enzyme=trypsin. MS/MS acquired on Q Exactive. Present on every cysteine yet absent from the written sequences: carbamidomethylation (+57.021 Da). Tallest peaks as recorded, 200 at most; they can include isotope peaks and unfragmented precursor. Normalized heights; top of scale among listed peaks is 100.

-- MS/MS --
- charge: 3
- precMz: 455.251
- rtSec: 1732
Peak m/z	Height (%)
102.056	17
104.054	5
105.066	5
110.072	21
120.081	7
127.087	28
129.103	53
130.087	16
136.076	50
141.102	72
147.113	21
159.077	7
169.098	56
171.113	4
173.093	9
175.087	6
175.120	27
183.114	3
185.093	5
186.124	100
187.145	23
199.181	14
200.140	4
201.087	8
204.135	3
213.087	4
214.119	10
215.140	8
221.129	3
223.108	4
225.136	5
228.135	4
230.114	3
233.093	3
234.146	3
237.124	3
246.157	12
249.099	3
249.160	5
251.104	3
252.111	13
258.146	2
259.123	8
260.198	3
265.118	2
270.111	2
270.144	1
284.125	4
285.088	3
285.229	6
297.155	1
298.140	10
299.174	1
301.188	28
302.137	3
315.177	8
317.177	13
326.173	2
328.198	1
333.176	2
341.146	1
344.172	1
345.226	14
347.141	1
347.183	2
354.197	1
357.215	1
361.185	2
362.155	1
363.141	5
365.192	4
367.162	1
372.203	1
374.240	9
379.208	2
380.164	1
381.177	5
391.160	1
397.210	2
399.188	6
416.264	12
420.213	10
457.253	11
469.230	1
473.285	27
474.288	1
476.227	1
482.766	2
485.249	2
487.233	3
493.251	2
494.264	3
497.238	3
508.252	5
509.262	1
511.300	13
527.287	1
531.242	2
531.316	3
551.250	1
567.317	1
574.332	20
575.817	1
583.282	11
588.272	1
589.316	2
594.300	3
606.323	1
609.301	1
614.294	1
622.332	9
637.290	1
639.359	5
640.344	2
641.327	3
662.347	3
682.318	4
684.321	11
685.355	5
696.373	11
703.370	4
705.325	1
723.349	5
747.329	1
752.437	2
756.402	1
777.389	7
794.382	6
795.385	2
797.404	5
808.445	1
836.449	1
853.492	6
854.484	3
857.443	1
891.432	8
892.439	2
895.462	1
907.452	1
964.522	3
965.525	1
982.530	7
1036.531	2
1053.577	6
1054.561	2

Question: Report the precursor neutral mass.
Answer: The calculation (m/z − 1.00728) × 3 returns 1362.731 Da.

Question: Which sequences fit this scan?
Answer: NVPAETLQHNIK (confidence 99%)

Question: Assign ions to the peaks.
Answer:
E immonium	102.056
H immonium	110.072
y1-H2O	129.103
y1-NH3	130.087
y1	147.113
a2	186.124
b2	214.119
y2	260.198
int AET-H2O	284.125
int PAE	298.140
int AET	302.137
y3-NH3	357.215
int HNI	365.192
y3	374.240
int LQH	379.208
int VPAE	397.210
int PAET	399.188
y8-H2O++	482.766
int LQHN	493.251
y4	511.300
y9++	527.287
y10++	575.817
y5-NH3	622.332
y5	639.359
y6	752.437
y7	853.492
y8-H2O	964.522
y8-H2O isotope	965.525
y8	982.530
y9	1053.577